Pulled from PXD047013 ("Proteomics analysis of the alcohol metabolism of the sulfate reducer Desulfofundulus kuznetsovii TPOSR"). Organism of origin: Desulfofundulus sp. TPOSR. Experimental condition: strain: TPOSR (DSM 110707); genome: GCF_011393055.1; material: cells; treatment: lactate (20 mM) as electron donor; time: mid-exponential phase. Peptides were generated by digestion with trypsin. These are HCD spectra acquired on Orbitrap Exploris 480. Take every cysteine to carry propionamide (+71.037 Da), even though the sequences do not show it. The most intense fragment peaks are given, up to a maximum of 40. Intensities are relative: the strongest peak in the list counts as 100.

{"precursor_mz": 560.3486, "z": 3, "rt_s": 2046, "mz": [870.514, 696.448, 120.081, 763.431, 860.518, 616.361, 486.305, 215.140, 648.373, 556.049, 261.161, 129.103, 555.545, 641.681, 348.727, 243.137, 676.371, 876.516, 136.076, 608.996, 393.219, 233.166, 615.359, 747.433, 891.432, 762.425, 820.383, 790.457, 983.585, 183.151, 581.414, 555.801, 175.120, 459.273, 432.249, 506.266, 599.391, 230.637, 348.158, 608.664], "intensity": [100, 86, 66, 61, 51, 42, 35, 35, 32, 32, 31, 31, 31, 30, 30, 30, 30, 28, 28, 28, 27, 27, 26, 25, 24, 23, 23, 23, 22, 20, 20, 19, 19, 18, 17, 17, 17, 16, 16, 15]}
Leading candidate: RVLLVSSDIPLITPR
Match probability: 0.90
PTMs: none; Elemental formula: C76H135N21O21; Calculated mass: 1678.0141 Da; Precursor mass error: +5.8 ppm; Explained intensity: 34%; Bond coverage: 6 of 14; Source protein: MobA-like NTP transferase domain-containing protein (SAMN02745219_00759, A0A1M6CUV4); Residues: 95-109
Peaks accounted for:
| m/z | ion |
|---|---|
| 120.08 | b2-17^2+ |
| 175.12 | y1 |
| 233.17 | b4-17^2+ |
| 348.73 | y6^2+ |
| 486.31 | y4 |
| 581.41 | b5 |
| 599.39 | y5 |
| 696.45 | y6 |
| 870.51 | b8 |
| 983.59 | b9 |